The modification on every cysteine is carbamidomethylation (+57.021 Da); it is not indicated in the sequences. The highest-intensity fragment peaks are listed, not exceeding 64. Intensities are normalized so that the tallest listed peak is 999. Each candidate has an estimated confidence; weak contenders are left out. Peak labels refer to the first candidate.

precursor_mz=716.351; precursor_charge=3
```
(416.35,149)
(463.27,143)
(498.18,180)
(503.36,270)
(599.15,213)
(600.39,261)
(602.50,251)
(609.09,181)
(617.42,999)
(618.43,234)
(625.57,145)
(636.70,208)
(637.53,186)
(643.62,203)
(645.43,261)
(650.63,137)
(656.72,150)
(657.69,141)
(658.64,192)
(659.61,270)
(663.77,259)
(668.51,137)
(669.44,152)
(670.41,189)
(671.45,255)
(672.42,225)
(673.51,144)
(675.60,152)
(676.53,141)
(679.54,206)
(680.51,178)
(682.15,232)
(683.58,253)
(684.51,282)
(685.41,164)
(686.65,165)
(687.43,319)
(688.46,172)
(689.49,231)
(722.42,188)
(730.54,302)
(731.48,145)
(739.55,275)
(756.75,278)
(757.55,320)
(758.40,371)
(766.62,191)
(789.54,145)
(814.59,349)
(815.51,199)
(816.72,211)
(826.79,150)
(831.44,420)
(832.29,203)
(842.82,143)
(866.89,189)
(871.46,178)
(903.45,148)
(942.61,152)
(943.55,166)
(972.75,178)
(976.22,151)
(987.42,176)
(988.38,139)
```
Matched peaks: [(416.35, "y3"), (503.36, "y4"), (617.42, "y5"), (730.54, "y6"), (831.44, "y7"), (739.55, "b6"), (618.43, "y5 M+1"), (731.48, "y6 M+1"), (832.29, "y7 M+1")]
Plausible peptides:
  QQLQQLSDDMETINSQLR | high, 90%
PTMs: none
Formula: C87H147N27O34S
Monoisotopic mass: 2146.0324 Da
Bonds covered: 6 of 17
Source protein: Flagellar attachment zone protein 1 (TCDM_07343, V5BAB9)
Position in protein: 906-923
Species: Trypanosoma cruzi

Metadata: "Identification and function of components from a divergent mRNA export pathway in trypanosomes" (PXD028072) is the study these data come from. Organism: Trypanosoma cruzi Dm28c. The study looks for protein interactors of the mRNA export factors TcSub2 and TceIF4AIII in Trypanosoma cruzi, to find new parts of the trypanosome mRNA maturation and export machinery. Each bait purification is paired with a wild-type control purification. Sample details: strain: Dm28c; genotype: wild type. For digestion, trypsin was used. Measured on LTQ Orbitrap XL ETD. The fragment scans are low resolution (about ±0.5 m/z).